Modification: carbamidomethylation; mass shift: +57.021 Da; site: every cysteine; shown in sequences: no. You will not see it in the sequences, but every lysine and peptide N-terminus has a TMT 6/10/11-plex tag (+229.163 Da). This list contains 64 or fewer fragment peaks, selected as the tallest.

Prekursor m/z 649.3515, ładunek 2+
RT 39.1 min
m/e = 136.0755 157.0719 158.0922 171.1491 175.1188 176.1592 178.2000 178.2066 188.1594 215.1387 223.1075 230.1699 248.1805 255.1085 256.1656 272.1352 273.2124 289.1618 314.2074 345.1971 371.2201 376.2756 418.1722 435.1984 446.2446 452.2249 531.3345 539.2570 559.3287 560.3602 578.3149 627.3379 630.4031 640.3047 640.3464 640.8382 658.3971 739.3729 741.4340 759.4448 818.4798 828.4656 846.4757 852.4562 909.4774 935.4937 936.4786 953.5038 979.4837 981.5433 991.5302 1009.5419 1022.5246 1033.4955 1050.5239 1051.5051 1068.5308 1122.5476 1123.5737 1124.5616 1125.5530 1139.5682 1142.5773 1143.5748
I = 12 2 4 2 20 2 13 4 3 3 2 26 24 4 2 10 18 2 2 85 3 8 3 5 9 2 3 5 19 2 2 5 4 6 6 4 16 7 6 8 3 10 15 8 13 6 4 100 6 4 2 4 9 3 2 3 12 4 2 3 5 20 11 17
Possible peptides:
* N[Deamidated]TIVTSYNR (confidence 99%)
Modified residues: deamidation on N1 | Monoisotopic mass: 1296.6877 Da | Matched intensity: 67% | Bonds covered: 8 of 8 | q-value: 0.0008 | Measured neutral mass: 1296.688 Da | Order not fixed by the main ion series: none
Explained peaks: {"953.50": "y8", "345.20": "b1", "230.17": "whole tag", "175.12": "y1", "559.33": "b3", "658.40": "b4", "846.48": "b6", "136.08": "imm(Y)", "272.14": "y2-17", "828.47": "b6-18", "446.24": "b2", "852.46": "y7", "759.44": "b5", "739.37": "y6", "640.35": "precursor-18^2", "741.43": "b5-18", "640.30": "y5", "935.49": "y8-18", "539.26": "y4", "435.20": "y3-17", "640.84": "precursor-17^2", "981.54": "a7", "630.40": "a4", "1009.54": "b7", "936.48": "y8-17", "158.09": "y1-17", "215.14": "TI internal", "531.33": "a3", "818.48": "a6", "1123.57": "b8", "314.21": "TIV internal", "991.53": "b7-18", "452.22": "y3", "289.16": "y2"}

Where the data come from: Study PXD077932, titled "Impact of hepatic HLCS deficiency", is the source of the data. The sample derives from Mus musculus. Sample conditions: run type: fraction series; material: liver; genotype: Hlcs floxed; time: 24 h fasted; tmt mix: eGFP-injected control and iCre-injected Hlcs liver knockout; fraction: 19. Proteins were digested with trypsin. Tandem mass spectra were obtained on Orbitrap Fusion Lumos by means of HCD fragmentation.